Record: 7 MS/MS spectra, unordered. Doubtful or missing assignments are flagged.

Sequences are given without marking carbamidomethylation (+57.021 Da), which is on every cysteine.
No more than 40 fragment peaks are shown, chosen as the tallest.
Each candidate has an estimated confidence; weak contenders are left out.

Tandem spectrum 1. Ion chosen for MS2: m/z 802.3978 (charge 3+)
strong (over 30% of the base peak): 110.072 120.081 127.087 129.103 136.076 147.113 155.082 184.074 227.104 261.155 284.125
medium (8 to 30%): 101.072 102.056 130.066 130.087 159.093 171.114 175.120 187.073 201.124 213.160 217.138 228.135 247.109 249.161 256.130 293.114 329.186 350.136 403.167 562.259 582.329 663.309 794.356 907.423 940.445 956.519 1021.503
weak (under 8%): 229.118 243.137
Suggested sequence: GPEYEGAVIALFHLLMTWDNK as its M+1 isotope, probability 90%
Formula: C112H166N26O31S | Theoretical neutral mass: 2403.1933 Da
Interpreted peaks:
- immonium Y, 136.076
- a2, 127.087
- b2, 155.082
- y1-H2O, 129.103
- b3, 284.125
- immonium F, 120.081
- immonium H, 110.072
- y2, 261.155
- internal PE, 227.104
- y1, 147.113
- y5, 663.309
- immonium W, 159.093
- a3, 256.130
- internal GAV, 228.135
- internal AV, 171.114
- y7, 907.423
- internal EY, 293.114
- internal YEG, 350.136
- y4, 562.259
- y1-NH3, 130.087
- internal EG, 187.073
- immonium E, 102.056
- internal VI, 213.160
- y6, 794.356

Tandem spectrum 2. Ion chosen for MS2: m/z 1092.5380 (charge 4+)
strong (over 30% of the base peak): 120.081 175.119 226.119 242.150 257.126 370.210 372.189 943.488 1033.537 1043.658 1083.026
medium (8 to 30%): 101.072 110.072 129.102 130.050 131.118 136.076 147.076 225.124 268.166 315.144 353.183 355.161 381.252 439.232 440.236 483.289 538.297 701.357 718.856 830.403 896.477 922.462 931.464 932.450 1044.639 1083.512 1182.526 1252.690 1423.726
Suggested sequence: IQLQQLVAATGNPNEHGTDESLAEDFYYQVHSQIQAGHR as its M+2 isotope, probability 45%; or IQLQQLVAATGN[+0.9840]PNEHGTDESLAEDFYYQVHSQIQAGHR as its M+1 isotope, probability 5%
Interpreted peaks for the first candidate:
- b2, 242.150
- immonium F, 120.081
- y9, 1033.537
- y1, 175.119
- internal QLQ, 370.210
- internal QAG, 257.126
- y8, 896.477
- immonium Y, 136.076
- y12, 1423.726
- y4, 440.236
- b2-NH3, 225.124
- immonium H, 110.072
- immonium Q, 101.072
- b4, 483.289

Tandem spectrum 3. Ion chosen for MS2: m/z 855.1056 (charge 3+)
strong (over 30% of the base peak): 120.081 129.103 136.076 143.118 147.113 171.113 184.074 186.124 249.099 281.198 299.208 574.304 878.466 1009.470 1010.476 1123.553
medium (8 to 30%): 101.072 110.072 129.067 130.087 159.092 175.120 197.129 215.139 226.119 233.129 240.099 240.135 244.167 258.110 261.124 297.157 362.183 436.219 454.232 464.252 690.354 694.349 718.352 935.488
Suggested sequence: GKLPYEADLDKLMSGAADIPQAMK as its M+1 isotope, probability 60%
Interpreted peaks:
- y1-H2O, 129.103
- immonium Y, 136.076
- y5, 574.304
- b2, 186.124
- b3-H2O, 281.198
- b3, 299.208
- y1, 147.113
- y21-H2O++, 1123.553
- internal AAD, 258.110
- internal PQA, 297.157
- immonium Q, 101.072
- y1-NH3, 130.087
- y2-NH3, 261.124
- internal DIPQ, 454.232

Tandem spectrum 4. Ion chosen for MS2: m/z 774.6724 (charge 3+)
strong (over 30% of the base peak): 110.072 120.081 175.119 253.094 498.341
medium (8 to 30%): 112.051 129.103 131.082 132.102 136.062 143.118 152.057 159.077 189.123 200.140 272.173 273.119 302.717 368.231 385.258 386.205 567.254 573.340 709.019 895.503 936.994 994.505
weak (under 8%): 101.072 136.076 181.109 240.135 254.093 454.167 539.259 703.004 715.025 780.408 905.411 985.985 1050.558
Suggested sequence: HDSNIPRS[+79.9663]NTGS[+79.9663]PANDLPLR as its M+1 isotope, probability 40%; or HDSNIPRSNT[+79.9663]GS[+79.9663]PANDLPLR as its M+1 isotope, probability 35%; or HDSNIPRS[+79.9663]NT[+79.9663]GSPANDLPLR as its M+1 isotope, probability 10%
Interpreted peaks for the first candidate:
- immonium H, 110.072
- b2, 253.094
- y4, 498.341
- y1, 175.119
- y8, 895.503
- internal NTG, 273.119
- y3, 385.258
- b5, 567.254
- internal TG, 159.077
- internal TG-CO, 131.082
- y3-NH3, 368.231
- b4, 454.167
- y18-H3PO4++, 985.985
- a5, 539.259

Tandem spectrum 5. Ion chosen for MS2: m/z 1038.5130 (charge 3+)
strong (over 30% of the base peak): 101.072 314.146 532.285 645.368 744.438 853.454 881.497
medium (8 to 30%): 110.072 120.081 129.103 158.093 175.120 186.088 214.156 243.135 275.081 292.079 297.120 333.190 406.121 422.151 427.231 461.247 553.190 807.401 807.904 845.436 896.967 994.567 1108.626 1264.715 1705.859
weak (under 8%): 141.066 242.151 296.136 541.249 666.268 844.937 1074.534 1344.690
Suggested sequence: NAQIMCNFINNSPGGTEGVNLHVIAQGTR as its M+1 isotope, probability 80%; or NAQIMCNFINN[+0.9840]SPGGTEGVNLHVIAQGTR, probability 5%; or NAQIMCN[+0.9840]FINNSPGGTEGVNLHVIAQGTR, probability 5%
Interpreted peaks for the first candidate:
- b3, 314.146
- immonium Q, 101.072
- y6, 645.368
- y17++, 853.454
- y5, 532.285
- y8, 881.497
- y7, 744.438
- b4, 427.231
- y12, 1264.715
- y10, 1108.626
- b2, 186.088
- y3, 333.190
- y1, 175.120
- b3-NH3, 297.120
- internal CNF, 422.151
- immonium F, 120.081
- y18++, 896.967
- a2, 158.093
- internal MCNF, 553.190
- internal QI-CO, 214.156
- internal MCN, 406.121
- internal MC, 292.079
- y17-NH3++ M+1, 845.436
- internal CN, 275.081
- y4, 461.247
- immonium H, 110.072
- b3-H2O, 296.136
- y17-NH3++, 844.937
- internal QI, 242.151
- b5-NH3, 541.249

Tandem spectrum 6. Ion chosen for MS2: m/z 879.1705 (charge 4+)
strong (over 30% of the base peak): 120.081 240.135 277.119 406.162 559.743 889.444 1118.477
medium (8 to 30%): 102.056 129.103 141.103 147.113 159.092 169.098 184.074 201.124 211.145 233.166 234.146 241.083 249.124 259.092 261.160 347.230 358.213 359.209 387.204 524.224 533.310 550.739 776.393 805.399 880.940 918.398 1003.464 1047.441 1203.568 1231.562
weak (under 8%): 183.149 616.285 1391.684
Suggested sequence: DGPERESFEALFEEVPAAFTEQEKNEWLSK as its M+1 isotope, probability 90%
Formula: C157H230N38O54 | Theoretical neutral mass: 3511.6420 Da
Interpreted peaks:
- immonium F, 120.081
- y15++, 889.444
- internal FE, 277.119
- b10, 1118.477
- internal PAA, 240.135
- b10++, 559.743
- internal FEE, 406.162
- y2, 234.146
- internal PA, 169.098
- b11, 1231.562
- internal FT, 249.124
- b9, 1047.441
- y1-H2O, 129.103
- internal EE, 259.092
- b9++, 524.224
- y3, 347.230
- internal PA-CO, 141.103
- immonium E, 102.056
- y13++, 805.399
- y1, 147.113
- b8, 918.398
- internal EE-H2O, 241.083
- y4, 533.310
- internal LF-CO, 233.166
- immonium W, 159.092
- internal LF, 261.160
- internal LS, 201.124
- internal WLS, 387.204
- a11, 1203.568
- b10-H2O++, 550.739
- y6, 776.393
- y11, 1391.684
- b11++, 616.285

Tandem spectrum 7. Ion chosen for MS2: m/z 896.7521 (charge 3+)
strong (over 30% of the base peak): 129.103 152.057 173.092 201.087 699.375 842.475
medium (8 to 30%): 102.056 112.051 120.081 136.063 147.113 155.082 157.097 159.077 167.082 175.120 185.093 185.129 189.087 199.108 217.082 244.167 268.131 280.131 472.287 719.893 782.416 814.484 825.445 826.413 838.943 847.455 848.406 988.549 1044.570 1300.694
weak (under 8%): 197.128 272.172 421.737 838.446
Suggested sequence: SESTSEKTES[+79.9663]PSAELTTPTATPSLR as its M+1 isotope, probability 35%; or SESTS[+79.9663]EKTESPSAELTTPTATPSLR as its M+1 isotope, probability 5%; or SES[+79.9663]TSEKTESPSAELTTPTATPSLR as its M+1 isotope, probability 5%; or SESTSEKTESPS[+79.9663]AELTTPTATPSLR as its M+1 isotope, probability 5%
Interpreted peaks for the first candidate:
- y8, 842.475
- y1, 175.120
- y8-NH3, 825.445
- b2, 217.082
- immonium E, 102.056
- a2, 189.087
- y10, 1044.570
- y4, 472.287
- y8++, 421.737

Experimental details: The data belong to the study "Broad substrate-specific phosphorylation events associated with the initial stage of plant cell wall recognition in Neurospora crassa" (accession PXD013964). Source species: Neurospora crassa. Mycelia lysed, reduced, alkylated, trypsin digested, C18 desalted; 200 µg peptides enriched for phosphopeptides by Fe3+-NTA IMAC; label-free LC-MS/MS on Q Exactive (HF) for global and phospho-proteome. Peptides were generated by digestion with trypsin.